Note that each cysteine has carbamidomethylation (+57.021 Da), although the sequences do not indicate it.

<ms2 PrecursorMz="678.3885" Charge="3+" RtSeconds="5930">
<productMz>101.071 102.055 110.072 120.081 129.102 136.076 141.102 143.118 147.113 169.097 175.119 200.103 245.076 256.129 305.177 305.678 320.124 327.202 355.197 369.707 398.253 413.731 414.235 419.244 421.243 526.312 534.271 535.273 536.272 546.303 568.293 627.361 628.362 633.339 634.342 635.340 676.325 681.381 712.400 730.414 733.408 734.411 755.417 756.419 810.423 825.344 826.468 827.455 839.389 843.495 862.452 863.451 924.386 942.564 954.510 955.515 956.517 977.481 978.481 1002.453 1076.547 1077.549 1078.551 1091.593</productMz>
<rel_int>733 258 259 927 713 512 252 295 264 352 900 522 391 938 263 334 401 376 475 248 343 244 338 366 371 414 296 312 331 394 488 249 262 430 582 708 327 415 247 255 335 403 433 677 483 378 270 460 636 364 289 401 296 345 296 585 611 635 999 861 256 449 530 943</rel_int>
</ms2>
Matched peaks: 101.071 -> imm(Q), 102.055 -> imm(E), 110.072 -> imm(H), 175.119 -> y1, 546.303 -> y10^2, 568.293 -> y5, 681.381 -> y6, 712.400 -> b7-H2O, 730.414 -> b7, 810.423 -> y7, 826.468 -> b8-NH3, 843.495 -> b8, 942.564 -> b9, 1091.593 -> y10
Shortlist:
* KISSVQSIVPALEIANAHR: 90%
Modifications: none; Molecular formula: C89H153N27O27; Calculated monoisotopic mass: 2032.1429 Da; Share of listed intensity explained: 22%; Bonds covered: 7 of 18; Protein's organism: Mus musculus; Observed mass: 2032.144 Da; Order taken from the database: K1-S7, P10-L12, A15-H18
Apparently also in the isolation window: RLQQTQAQVDEVVDIMR (3+, m/z 677.02): 398.253 -> b3, 419.244 -> y3, 526.312 -> b4, 534.271 -> y4, 627.361 -> b5, 633.339 -> y5, 755.417 -> b6, 954.510 -> b8

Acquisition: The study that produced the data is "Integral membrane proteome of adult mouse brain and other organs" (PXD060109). Species of origin: Mus musculus. The sample: genotype: wild type; material: forebrain; extract: integral membrane fraction (carbonate-extracted); time: adult. Proteolysis was carried out with trypsin.